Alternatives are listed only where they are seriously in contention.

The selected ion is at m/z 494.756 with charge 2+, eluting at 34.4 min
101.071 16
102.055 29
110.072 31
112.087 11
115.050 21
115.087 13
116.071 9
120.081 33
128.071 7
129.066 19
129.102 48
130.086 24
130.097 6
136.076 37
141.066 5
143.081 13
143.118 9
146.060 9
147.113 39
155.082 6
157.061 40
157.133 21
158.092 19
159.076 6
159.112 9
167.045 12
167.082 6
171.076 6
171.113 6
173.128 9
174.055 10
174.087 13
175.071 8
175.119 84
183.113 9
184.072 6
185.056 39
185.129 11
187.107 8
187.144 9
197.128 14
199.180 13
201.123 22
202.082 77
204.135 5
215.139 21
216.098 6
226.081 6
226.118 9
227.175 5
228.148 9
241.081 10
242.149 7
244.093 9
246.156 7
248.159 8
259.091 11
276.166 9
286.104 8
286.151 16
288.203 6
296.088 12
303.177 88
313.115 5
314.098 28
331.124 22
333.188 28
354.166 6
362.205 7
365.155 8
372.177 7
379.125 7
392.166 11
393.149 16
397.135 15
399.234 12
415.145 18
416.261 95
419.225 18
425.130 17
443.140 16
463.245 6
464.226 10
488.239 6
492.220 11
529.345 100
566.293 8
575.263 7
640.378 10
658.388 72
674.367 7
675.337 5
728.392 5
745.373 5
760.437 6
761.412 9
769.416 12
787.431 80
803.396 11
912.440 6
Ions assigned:
- y1 +R, 175.119
- y2 +A, 246.156
- y3 +G, 303.177
- y4 +L, 416.261
- y5 +L, 529.345
- y6 +E, 658.388
- y7 +E, 787.431
- b2 +SN, 202.082
- b3 +E, 331.124
- y1-17, 158.092
- y3-17, 286.151
- y4-17, 399.234
- y6-18, 640.378
- y7-18, 769.416
- b2-18, 184.072
- b2-17, 185.056
- b3-18, 313.115
- b3-17, 314.098
- b4-17, 443.140
- a2, 174.087
- int(GA-28), 101.071
- int(GA), 129.066
- int(LG-28), 143.118
- int(LG), 171.113
- int(LL-28), 199.180
- int(NE-28), 216.098
- int(NE-18), 226.081
- int(LL), 227.175
- int(EE-18), 241.081
- int(LGA), 242.149
- int(NE), 244.093
- int(EE), 259.091
- int(EEL-18), 354.166
- int(EEL), 372.177
- imm(E), 102.055
- imm(R-17), 112.087
Matches:
#1 SNEELLGAR, 0.99
Molecular formula: C40H69N13O16; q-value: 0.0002; Measured neutral mass: 987.497 Da

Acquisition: The sample analysed here came from Drosophila melanogaster. enzyme=trypsin. Acquired on Q Exactive with HCD.